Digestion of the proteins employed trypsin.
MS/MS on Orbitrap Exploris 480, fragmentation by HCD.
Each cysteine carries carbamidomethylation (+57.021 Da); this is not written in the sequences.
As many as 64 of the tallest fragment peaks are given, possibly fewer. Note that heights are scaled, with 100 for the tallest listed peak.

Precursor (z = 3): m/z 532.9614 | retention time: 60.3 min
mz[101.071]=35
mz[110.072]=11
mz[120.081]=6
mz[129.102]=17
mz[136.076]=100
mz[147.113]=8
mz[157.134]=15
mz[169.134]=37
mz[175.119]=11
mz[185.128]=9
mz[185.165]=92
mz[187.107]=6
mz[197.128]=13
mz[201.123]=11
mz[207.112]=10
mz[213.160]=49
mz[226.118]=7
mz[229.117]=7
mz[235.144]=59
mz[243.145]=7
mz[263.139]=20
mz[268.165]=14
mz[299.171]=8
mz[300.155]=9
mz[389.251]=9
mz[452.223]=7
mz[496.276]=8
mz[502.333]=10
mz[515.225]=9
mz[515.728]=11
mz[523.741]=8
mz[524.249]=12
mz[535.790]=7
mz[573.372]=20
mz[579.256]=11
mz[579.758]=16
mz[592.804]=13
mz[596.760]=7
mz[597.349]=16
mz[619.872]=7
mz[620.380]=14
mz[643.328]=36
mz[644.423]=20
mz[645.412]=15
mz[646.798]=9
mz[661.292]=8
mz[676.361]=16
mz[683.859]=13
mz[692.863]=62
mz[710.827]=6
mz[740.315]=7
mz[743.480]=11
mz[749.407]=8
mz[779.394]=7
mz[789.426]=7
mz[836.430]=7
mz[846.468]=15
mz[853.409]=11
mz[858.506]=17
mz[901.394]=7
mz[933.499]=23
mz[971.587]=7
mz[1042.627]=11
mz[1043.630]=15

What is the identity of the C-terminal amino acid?
Arginine, written R.

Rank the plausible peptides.
VIVTGGHSGLGLETTR (99%)

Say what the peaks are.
{"Imm-H": 110.072, "y1": 175.119, "a2": 185.165, "b2": 213.160, "int(GLE)": 300.155, "y12^2+": 592.804, "y13^2+": 643.328, "y6": 676.361, "y14-H2O^2+": 683.859, "y14^2+": 692.863, "y15^2+": 749.407, "y8": 846.468, "y9": 933.499}
Probably co-isolated: VYAGSNHPHEAQQPVALDVAALNKK, charge 5, m/z 532.28; its peaks: y1 147.113, b2 263.139, y3 389.251, y4 502.333, y5 573.372, y7 743.480, y8 858.506, y9 971.587, y10 1042.627